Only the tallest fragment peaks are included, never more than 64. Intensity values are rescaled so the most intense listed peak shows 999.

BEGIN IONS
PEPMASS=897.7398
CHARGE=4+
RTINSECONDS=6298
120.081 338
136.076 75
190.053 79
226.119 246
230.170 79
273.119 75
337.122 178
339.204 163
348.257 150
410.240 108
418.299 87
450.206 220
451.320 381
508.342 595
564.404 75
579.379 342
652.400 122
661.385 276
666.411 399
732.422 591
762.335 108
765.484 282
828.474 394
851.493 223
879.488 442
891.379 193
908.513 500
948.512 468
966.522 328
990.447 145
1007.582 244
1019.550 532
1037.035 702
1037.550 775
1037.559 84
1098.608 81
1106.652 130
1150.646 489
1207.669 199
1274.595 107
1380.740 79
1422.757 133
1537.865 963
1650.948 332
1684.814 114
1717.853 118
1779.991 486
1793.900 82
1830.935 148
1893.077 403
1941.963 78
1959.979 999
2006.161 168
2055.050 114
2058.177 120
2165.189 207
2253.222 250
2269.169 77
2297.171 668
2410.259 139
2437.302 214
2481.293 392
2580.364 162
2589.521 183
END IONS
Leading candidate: [TMTpro]-LQDAFSALGQSC[Carbamidomethyl]LLELPQIAVVGGQSAGK[TMTpro] with a sodium ion in place of a proton (+21.982 Da); the site is not settled (probable)
From protein: Dynamin-3 (Dnm3, Q08877) | Location: 16-44 | Taxon: Rattus norvegicus | Precursor neutral mass: 3586.930 Da
Labelled peaks:
120.081  imm. F
226.119  int(PQ)
273.119  int(GQS)
339.204  int(LPQ)
410.240  int(PQIA)
418.299  b1
451.320  y1
508.342  y2
579.379  y3
661.385  b3
666.411  y4
732.422  b4
851.493  y6
879.488  b5
908.513  y7
948.512  b6-H2O
966.522  b6
1007.582  y8
1019.550  b7-H2O
1037.559  b7
1106.652  y9
1150.646  b8
1207.669  b9
1422.757  b11
1779.991  y15
1893.077  y16
1941.963  b15-H2O
1959.979  b15
2006.161  y17
2055.050  b16-H2O
2253.222  y19

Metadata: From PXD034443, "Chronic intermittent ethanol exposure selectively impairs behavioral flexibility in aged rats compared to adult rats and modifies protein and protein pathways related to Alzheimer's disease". Sample from Rattus norvegicus. Recorded for this sample: material: hippocampus; time: young adult (8 weeks old at start); tmt mix: ethanol gavage and water gavage rats; fraction: 16. The digest was prepared with trypsin. Source instrument: Q Exactive HF.